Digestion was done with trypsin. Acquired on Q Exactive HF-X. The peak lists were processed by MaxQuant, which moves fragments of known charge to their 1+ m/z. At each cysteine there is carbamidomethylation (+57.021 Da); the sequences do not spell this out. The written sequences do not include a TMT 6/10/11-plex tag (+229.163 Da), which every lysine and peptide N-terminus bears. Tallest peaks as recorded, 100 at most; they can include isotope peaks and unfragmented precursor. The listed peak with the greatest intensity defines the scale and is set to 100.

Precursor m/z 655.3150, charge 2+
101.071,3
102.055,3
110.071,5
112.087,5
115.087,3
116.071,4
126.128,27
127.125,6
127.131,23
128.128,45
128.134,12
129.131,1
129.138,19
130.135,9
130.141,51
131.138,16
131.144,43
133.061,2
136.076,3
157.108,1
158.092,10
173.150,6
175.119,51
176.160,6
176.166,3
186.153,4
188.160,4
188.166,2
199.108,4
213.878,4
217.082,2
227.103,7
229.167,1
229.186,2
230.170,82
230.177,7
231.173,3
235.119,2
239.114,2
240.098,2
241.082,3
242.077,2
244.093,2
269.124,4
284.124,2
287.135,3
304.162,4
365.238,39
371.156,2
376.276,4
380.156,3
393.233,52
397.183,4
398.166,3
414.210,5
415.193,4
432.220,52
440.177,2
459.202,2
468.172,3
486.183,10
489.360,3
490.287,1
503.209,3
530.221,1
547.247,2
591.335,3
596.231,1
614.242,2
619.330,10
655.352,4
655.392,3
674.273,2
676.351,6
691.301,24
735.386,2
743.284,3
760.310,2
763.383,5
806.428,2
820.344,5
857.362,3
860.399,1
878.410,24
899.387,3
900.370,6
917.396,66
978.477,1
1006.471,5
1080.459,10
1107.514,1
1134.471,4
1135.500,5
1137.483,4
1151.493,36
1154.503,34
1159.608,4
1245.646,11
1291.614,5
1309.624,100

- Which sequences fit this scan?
  YPEGSDQER [high]

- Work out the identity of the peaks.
  1309.624 [parent] | 230.170 [whole tag] | 917.396 [y(8)] | 432.220 [y(3)] | 393.233 [b(1)] | 175.119 [y(1)] | 130.141 [reporter ion] | 128.128 [reporter ion] | 131.144 [reporter ion] | 365.238 [a(1)] | 126.128 [reporter ion] | 691.301 [y(6)] | 878.410 [b(6)] | 127.131 [reporter ion] | 129.138 [reporter ion] | 131.138 [reporter ion] | 128.134 [reporter ion] | 158.092 [y(1)-NH3] | 486.183 [internal PEGSD] | 619.330 [b(3)] | 130.135 [reporter ion] | 227.103 [internal PE] | 900.370 [y(8)-NH3] | 127.125 [reporter ion] | 676.351 [b(4)] | 112.087 [Imm-R-NH3] | 820.344 [y(7)] | 1135.500 [b(8)] | 763.383 [b(5)] | 1006.471 [b(7)] | 414.210 [y(3)-H2O] | 415.193 [y(3)-NH3] | 199.108 [internal PE-CO] | 304.162 [y(2)] | 101.071 [Imm-Q] | 899.387 [y(8)-H2O] | 102.055 [Imm-E] | 287.135 [y(2)-NH3] | 231.173 [whole tag iso1] | 136.076 [Imm-Y] | 591.335 [a(3)] | 284.124 [internal PEG] | 371.156 [internal PEGS] | 244.093 [internal DQ] | 735.386 [a(5)] | 614.242 [internal PEGSDQ] | 459.202 [y(8)^2] | 547.247 [y(4)] | 674.273 [y(6)-NH3] | 157.108 [y(1)-H2O] | 490.287 [b(2)] | 860.399 [b(6)-H2O] | 1107.514 [a(8)] | 530.221 [y(4)-NH3] | 129.131 [reporter ion] | 978.477 [a(7)]